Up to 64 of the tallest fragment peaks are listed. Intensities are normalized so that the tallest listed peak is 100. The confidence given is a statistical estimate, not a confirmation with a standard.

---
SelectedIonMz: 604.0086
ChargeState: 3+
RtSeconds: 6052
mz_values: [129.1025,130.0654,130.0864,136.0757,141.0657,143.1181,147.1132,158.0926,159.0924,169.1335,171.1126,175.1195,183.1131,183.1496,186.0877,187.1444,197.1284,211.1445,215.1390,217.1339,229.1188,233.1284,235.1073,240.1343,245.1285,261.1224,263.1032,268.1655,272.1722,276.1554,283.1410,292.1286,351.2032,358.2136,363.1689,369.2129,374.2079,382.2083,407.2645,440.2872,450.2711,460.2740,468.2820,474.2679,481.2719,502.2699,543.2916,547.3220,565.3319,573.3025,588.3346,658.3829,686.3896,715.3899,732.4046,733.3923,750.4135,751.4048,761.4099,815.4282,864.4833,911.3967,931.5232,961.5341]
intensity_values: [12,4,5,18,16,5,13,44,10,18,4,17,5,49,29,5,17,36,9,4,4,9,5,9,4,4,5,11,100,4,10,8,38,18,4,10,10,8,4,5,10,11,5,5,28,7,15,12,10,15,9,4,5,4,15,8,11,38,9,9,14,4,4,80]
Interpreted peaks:
147.1132 → y(1)
276.1554 → y(2)
460.2740 → y(4)
588.3346 → y(5)
751.4048 → y(6)
864.4833 → y(7)
961.5341 → y(8)
481.2719 → y(8)++
186.0877 → b(2)
283.1410 → b(3)
382.2083 → b(4)
750.4135 → b(8)
129.1025 → y(1)-H2O
130.0864 → y(1)-NH3
732.4046 → b(8)-H2O
733.3923 → b(8)-NH3
158.0926 → a(2)
268.1655 → internal APV
363.1689 → internal YQA
369.2129 → internal PIGT
374.2079 → internal PLY
407.2645 → internal PVPI
468.2820 → internal PIGTV
502.2699 → internal PLYQ
565.3319 → internal PVPIGT
573.3025 → internal PLYQA
686.3896 → internal PLYQAL
136.0757 → immonium Y
Peptide: NAPVPIGTVPLYQALEK (prob. 99%)
PTMs: none
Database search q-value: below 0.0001
Protein's organism: Paracoccus denitrificans
Neutral mass: 1809.004 Da
Order not shown by the fragments: N1-A2, P5-T8, A14-L15

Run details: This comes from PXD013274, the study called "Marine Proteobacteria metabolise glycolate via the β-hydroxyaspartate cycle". Species: Paracoccus denitrificans PD1222. Recorded for this sample: strain: PD1222; material: cells; time: mid-exponential phase; extract: SDS lysate, tryptic peptides (SP3). The sample was digested using trypsin. Acquisition was done on Q Exactive.